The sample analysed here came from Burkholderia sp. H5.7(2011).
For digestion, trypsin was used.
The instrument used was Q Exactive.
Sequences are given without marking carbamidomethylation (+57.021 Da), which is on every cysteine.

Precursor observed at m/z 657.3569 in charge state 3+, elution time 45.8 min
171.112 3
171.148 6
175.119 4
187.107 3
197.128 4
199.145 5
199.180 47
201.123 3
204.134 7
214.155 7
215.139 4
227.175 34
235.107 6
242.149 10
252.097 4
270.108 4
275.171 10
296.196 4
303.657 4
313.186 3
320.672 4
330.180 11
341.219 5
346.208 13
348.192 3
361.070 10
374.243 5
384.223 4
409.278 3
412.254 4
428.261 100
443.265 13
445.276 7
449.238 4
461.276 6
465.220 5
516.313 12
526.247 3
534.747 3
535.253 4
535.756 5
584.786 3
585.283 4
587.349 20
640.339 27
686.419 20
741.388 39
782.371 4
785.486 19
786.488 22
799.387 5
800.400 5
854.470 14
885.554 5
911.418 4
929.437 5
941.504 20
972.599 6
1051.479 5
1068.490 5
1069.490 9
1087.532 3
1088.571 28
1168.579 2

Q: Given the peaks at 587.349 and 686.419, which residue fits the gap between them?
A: The spacing of 99.070 matches valine (V), whose residue mass is 99.068.

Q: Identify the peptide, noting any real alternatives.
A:
#1 QIVTNGGEEASVVVAAVAAGK, probability 0.99

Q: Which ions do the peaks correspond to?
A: y2-NH3 at 187.107; y2 at 204.134; a2 at 214.155; b2 at 242.149; y3 at 275.171; int. AAVA at 313.186; b3 at 341.219; y4 at 346.208; y5 at 445.276; y6 at 516.313; y7 at 587.349; y8 at 686.419; b8-NH3 at 782.371; y9 at 785.486; b8 at 799.387; b11-H2O at 1068.490